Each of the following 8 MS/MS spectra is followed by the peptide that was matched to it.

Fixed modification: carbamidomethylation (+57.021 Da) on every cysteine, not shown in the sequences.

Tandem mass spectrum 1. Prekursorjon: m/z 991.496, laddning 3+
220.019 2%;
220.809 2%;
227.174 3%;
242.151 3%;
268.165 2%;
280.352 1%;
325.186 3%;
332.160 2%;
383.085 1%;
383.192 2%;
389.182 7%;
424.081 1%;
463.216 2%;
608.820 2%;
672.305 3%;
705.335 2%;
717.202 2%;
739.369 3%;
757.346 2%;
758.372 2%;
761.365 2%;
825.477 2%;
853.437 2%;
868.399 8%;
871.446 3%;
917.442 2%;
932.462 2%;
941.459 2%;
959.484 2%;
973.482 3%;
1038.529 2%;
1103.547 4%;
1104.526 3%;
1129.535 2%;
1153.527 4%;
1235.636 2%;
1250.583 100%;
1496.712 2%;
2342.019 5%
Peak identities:
y(5): 705.335
y(6) +Y: 868.399
y(9) +GLD: 1153.527
y(10) +P: 1250.583
b(7): 758.372
b(8) +I: 871.446
b(13): 1496.712
b(3)-H2O: 268.165
b(8)-H2O: 853.437
b(10)-H2O: 1103.547
b(10)-NH3: 1104.526
internal LI: 227.174
internal QI: 242.151
internal PGLD: 383.192
internal SLFD: 463.216
Candidates, best first:
1) VSVSQEQIYSLFDLIPGLDYCEIQR (fairly high, 90%)
Protein's organism: Danio rerio
Neutral mass: 2971.466 Da

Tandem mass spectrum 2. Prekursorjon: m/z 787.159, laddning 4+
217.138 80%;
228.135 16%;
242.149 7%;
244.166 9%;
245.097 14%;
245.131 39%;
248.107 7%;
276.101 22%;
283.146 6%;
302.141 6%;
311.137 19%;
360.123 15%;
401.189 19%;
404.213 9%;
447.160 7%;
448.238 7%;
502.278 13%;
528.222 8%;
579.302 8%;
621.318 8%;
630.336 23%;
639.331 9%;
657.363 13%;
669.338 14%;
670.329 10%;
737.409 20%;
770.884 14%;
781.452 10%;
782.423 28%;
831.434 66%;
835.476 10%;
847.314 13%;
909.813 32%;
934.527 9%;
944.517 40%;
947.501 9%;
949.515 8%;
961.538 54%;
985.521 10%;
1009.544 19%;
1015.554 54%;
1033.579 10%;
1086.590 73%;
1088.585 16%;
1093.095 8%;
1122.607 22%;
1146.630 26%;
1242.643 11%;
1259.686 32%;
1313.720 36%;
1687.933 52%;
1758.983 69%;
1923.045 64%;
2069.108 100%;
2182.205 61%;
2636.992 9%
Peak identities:
y(4): 404.213
y(6) +HQ: 669.338
y(7) +L: 782.423
y(10) +NLL: 1122.607
y(11) +H: 1259.686
y(11)++: 630.336
y(13)++ +TL: 737.409
y(15) +IT: 1687.933
y(16) +A: 1758.983
y(17)++ +Y: 961.538
y(18) +F: 2069.108
y(19) +L: 2182.205
y(24)+++: 909.813
b(2) +ML: 245.131
y(11)-NH3: 1242.643
y(15)-H2O++: 835.476
b(4)-H2O: 401.189
a(2): 217.138
internal NL: 228.135
internal PM(+15.99): 245.097
internal FY-CO: 283.146
internal FY: 311.137
internal PM(+15.99)D: 360.123
Candidates, best first:
1) MLSSPM(+15.99)DSVLFYAITTLHNLLLHQEGAK (fairly high, 90%)
Protein's organism: Danio rerio
Neutral mass: 3144.607 Da

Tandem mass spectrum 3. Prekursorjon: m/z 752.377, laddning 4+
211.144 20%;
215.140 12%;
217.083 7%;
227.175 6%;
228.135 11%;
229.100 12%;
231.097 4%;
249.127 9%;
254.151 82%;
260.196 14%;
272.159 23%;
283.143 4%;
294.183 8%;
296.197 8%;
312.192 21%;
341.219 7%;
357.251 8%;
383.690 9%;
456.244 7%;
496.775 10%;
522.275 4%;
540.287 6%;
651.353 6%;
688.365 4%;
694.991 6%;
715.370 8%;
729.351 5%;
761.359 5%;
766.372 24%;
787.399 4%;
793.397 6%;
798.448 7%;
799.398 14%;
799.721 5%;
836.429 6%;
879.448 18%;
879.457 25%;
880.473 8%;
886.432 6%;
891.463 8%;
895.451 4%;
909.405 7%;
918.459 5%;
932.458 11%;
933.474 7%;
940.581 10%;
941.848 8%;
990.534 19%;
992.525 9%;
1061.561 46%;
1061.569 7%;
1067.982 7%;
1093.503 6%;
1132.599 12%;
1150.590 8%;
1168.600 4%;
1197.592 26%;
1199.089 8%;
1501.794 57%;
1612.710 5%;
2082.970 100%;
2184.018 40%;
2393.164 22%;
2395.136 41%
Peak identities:
y(2) +LK: 260.196
y(8): 932.458
y(10) +HV: 1168.600
y(17): 2082.970
y(17)+++: 694.991
y(18) +T: 2184.018
y(19)+++ +I: 766.372
y(20)++ +P: 1197.592
b(3) +GTL: 272.159
y(10)-H2O: 1150.590
y(12)-H2O++: 729.351
b(3)-H2O: 254.151
b(11)-H2O: 1132.599
internal PIT-H2O: 294.183
internal PIT: 312.192
internal VNEI: 456.244
internal PMPIT: 540.287
Candidates, best first:
1) GTLLPMPITPELMHCFHVNEINSDLK (fairly high, 90%)
Protein's organism: Danio rerio
Neutral mass: 3005.479 Da

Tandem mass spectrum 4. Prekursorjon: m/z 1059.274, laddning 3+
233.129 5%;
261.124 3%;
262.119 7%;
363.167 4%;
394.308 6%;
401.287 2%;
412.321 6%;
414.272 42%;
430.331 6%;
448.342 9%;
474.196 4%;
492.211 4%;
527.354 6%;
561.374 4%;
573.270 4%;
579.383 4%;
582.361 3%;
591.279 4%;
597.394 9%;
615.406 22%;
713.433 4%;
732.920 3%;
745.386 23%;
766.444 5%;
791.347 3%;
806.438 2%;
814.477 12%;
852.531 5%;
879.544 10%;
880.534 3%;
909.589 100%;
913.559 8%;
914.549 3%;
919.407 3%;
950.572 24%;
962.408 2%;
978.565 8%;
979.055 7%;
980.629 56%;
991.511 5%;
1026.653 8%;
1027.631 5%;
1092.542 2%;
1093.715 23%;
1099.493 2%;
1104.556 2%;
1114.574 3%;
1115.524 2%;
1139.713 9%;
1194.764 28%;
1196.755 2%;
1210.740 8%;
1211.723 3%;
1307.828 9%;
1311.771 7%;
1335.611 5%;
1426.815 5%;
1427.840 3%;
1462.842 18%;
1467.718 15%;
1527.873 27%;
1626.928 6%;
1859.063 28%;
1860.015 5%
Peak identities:
y(3) +LIR: 401.287
y(8): 909.589
y(9) +A: 980.629
y(10) +L: 1093.715
y(11) +T: 1194.764
y(12) +L: 1307.828
b(7): 766.444
b(8) +I: 879.544
b(9) +A: 950.572
b(16)++: 806.438
internal PYTATG: 591.279
Candidates, best first:
1) KPEIAQVIAPYTATGAEQLTLAPGQLILIR (fairly high, 90%)
Protein's organism: Danio rerio
Neutral mass: 3174.800 Da

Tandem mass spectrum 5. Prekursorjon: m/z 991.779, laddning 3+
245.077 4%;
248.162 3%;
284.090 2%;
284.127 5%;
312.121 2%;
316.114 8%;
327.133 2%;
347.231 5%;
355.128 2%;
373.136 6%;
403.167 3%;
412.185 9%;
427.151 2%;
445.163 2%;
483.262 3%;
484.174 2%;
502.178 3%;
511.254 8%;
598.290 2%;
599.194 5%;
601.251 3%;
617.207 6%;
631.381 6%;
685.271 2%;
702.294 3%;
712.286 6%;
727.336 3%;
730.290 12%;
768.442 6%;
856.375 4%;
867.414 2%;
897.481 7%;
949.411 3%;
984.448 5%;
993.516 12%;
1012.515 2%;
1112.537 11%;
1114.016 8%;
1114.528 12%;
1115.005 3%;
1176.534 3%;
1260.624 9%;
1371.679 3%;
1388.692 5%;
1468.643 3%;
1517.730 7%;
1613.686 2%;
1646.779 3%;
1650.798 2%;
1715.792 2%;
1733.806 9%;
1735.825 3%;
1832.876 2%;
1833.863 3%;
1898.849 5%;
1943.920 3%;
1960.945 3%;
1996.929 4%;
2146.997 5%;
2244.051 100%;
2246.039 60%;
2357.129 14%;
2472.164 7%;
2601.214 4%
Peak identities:
y(2) +TK: 248.162
y(3) +V: 347.231
y(6) +GNI: 631.381
y(7) +H: 768.442
y(8) +E: 897.481
y(9) +D: 1012.515
y(11) +FT: 1260.624
y(12) +Q: 1388.692
y(13) +E: 1517.730
y(14) +E: 1646.779
y(15) +S: 1733.806
y(15)++: 867.414
y(16) +V: 1832.876
y(17) +Q: 1960.945
y(19) +GE: 2146.997
y(20) +P: 2244.051
y(21) +L: 2357.129
y(22) +D: 2472.164
y(23) +E: 2601.214
b(4): 373.136
b(5) +E: 502.178
b(6) +D: 617.207
b(7) +L: 730.290
y(12)-NH3: 1371.679
y(15)-H2O: 1715.792
y(17)-NH3: 1943.920
y(20)-NH3++: 1114.016
b(3)-H2O: 284.090
b(4)-H2O: 355.128
b(5)-H2O: 484.174
b(6)-H2O: 599.194
b(7)-H2O: 712.286
a(7): 702.294
internal DE: 245.077
internal PGE: 284.127
internal DEA: 316.114
internal PGEQ: 412.185
internal PGEQV: 511.254
internal PGEQVS: 598.290
Candidates, best first:
1) GDEAEDLPGEQVSEEQFTDEHGNIVTK (high, 99%)
Protein's organism: Danio rerio
Neutral mass: 2972.315 Da

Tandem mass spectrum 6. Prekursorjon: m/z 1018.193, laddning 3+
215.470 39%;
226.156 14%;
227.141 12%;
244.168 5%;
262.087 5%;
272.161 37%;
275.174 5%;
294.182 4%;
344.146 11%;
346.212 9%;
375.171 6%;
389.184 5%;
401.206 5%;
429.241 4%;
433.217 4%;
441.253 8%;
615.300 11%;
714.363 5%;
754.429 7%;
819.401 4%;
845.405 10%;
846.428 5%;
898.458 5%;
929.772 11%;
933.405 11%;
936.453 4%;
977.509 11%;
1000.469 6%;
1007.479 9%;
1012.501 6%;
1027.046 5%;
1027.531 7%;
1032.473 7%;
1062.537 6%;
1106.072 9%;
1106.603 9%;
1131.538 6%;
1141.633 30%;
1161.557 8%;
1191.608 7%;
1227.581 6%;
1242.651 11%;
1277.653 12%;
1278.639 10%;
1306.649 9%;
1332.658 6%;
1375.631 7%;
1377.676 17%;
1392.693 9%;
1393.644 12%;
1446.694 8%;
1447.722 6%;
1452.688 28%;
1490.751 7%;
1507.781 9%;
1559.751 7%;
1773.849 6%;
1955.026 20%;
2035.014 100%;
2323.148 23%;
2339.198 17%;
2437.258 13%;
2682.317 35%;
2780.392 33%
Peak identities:
y(3) +AGK: 275.174
y(4) +A: 346.212
y(6)++ +QL: 294.182
y(11): 1141.633
y(12) +T: 1242.651
y(14) +HQ: 1507.781
y(18)++: 977.509
y(19)++ +V: 1027.046
y(20)++ +A: 1062.537
y(21)++ +S: 1106.072
y(22) +Q: 2339.198
y(25) +EDV: 2682.317
b(3) +TAV: 272.161
b(6) +VED: 615.300
b(7) +V: 714.363
y(10)-NH3: 1027.531
y(14)-NH3: 1490.751
y(25)-H2O++: 1332.658
a(3): 244.168
p-NH3+++: 1012.501
internal VED: 344.146
Candidates, best first:
1) TAVVEDVQSAVGEFIHQTPQTDLQLAAGK (high, 99%)
Protein's organism: Danio rerio
Neutral mass: 3051.557 Da

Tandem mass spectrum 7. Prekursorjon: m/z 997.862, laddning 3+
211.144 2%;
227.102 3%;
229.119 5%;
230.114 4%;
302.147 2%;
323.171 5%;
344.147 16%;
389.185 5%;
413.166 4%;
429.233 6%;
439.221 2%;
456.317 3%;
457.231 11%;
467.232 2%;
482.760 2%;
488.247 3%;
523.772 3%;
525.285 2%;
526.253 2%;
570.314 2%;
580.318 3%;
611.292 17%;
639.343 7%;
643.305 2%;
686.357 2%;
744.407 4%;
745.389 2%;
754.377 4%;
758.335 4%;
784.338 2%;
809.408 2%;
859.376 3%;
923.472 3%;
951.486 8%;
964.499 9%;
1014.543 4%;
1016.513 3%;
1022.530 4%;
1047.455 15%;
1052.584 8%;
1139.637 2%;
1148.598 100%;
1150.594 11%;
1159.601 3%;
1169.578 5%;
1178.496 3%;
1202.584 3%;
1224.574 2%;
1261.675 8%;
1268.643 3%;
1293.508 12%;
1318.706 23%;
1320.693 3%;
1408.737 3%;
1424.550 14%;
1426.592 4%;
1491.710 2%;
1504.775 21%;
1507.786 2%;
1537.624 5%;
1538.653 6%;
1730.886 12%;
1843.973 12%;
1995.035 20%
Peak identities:
y(5): 639.343
y(6) +D: 754.377
y(8) +PI: 964.499
y(8)++: 482.760
y(10) +PS: 1148.598
y(11) +I: 1261.675
y(12) +G: 1318.706
y(13) +W: 1504.775
b(5): 611.292
b(8)++ +PPQ: 467.232
b(9)++ +L: 523.772
b(10) +I: 1159.601
b(10)++: 580.318
b(13)++ +TQV: 744.407
b(15) +WG: 1730.886
b(16) +I: 1843.973
b(18)++ +PS: 1014.543
b(12)-NH3++: 686.357
b(23)-NH3++: 1268.643
internal IP: 211.144
internal ID: 229.119
internal TQ: 230.114
internal PPQ: 323.171
internal IDTV: 429.233
Candidates, best first:
1) QRNPDPPQLITQVWGIPSPIDTVYTR (fairly high, 90%)
Protein's organism: Danio rerio
Neutral mass: 2990.564 Da

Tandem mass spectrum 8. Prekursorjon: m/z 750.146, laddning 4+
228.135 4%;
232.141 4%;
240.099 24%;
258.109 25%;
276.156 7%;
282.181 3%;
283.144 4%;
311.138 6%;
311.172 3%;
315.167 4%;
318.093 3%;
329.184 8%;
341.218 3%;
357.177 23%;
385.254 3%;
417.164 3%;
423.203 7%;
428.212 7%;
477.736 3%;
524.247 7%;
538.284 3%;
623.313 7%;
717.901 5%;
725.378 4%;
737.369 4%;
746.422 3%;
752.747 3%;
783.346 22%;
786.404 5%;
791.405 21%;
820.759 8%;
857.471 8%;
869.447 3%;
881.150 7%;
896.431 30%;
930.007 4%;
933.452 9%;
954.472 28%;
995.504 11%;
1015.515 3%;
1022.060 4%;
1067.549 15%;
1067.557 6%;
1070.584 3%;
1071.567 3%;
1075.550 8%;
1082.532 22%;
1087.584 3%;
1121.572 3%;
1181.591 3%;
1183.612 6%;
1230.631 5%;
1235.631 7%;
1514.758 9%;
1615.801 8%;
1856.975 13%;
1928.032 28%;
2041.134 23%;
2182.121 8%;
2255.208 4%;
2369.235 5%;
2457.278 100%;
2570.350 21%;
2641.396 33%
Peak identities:
y(2) +EK: 276.156
y(15): 1856.975
y(16) +A: 1928.032
y(17) +I: 2041.134
y(18)++ +V: 1070.584
y(19) +D: 2255.208
y(21) +SD: 2457.278
y(22) +I: 2570.350
y(22)+++: 857.471
y(23) +A: 2641.396
y(23)+++: 881.150
b(3) +(+42.01)-ASG: 258.109
b(4) +V: 357.177
b(5) +A: 428.212
b(3)-H2O: 240.099
a(4): 329.184
internal GVA: 228.135
internal SGVA: 315.167
internal SDD: 318.093
internal GVAI: 341.218
internal SDDV: 417.164
Candidates, best first:
1) (+42.01)-ASGVAISDDVIAHYELIRVRLQGTDEK (fairly high, 90%)
Protein's organism: Danio rerio
Neutral mass: 2996.555 Da

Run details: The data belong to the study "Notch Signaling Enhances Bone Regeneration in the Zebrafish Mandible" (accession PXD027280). Organism(s): Danio rerio. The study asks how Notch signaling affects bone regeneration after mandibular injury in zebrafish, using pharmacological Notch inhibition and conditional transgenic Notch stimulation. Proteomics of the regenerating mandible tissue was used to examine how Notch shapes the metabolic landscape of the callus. Enzyme: trypsin. The experiment used Q Exactive HF as its mass spectrometer. The software merged each recognised isotope cluster into one peak at charge 1.